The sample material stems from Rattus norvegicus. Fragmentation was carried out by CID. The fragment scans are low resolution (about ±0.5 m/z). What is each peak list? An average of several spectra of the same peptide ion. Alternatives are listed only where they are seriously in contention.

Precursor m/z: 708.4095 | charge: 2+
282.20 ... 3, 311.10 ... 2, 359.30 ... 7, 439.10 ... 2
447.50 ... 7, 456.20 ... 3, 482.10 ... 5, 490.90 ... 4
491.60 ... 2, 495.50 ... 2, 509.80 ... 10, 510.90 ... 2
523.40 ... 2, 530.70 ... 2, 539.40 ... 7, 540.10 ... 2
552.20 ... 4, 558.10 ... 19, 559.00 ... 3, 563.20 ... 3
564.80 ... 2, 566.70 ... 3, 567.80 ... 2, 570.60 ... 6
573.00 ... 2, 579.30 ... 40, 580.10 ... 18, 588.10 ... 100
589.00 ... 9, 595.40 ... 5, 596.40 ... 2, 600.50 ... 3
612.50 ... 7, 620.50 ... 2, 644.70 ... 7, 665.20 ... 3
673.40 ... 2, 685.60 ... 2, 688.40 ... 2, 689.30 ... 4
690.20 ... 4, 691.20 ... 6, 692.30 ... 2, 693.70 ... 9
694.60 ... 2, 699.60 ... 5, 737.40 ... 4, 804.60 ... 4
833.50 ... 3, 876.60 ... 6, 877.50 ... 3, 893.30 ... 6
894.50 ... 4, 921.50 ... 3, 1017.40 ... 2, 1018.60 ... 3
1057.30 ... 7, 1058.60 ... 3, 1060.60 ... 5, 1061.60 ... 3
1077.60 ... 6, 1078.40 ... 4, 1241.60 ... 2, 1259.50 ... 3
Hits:
- AGLPPSPALPRPSR (confidence 99%)
Modified residues: none
Share of listed intensity explained: 45%
Bonds covered: 6 of 13
Organism: Rattus norvegicus
Residues whose order the peaks leave open: A1-L3, P5-S6, P7-A8, L9-R11, P12-S13
Annotation: 311.10 a4+ | 359.30 y3+ | 523.40 b6+ | 579.30 y11-H2O++ | 588.10 y11++ | 691.20 b8+ | 692.30 b8+ isotope | 893.30 y8+ | 1060.60 y10-NH3+ | 1061.60 y10-NH3+ isotope | 1077.60 y10+ | 1078.40 y10+ isotope | 1241.60 b13+